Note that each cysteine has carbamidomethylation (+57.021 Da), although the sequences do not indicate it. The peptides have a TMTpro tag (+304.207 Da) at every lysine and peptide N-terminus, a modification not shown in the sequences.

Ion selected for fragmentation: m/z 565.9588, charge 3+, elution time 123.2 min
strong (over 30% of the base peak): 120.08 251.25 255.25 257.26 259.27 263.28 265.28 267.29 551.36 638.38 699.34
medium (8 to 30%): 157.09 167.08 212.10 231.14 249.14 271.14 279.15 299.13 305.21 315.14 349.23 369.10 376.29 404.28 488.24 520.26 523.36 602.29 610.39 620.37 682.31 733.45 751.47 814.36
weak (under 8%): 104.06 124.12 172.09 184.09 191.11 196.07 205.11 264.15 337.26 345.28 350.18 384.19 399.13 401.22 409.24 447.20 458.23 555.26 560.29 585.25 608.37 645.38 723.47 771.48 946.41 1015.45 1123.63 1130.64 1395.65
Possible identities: {"VFSLMDPNSPER": "99%"}
Calculated monoisotopic mass: 1694.8622 Da
Bond coverage: 9 of 11
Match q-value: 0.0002
Precursor neutral mass: 1694.855 Da
Order not fixed by the main ion series: P10-R12
Labelled peaks:
y3 401.22
y4 488.24
y5 602.29
y6 699.34
y6(2+) 350.18
y7 814.36
b1 404.28
b2 551.36
b3 638.38
b4 751.47
y3-NH3 384.19
y5-NH3 585.25
y6-NH3 682.31
b3-H2O 620.37
b4-H2O 733.45
a1 376.29
a2 523.36
a3 610.39
a4 723.47
parent-NH3(3+) 560.29
int(PNS) 299.13
immonium F 120.08
tag ion 305.21

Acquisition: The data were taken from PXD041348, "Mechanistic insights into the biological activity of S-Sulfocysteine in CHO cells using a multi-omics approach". The sample originates from Cricetulus griseus. Digestion was done with trypsin. The mass spectrometer was timsTOF Pro.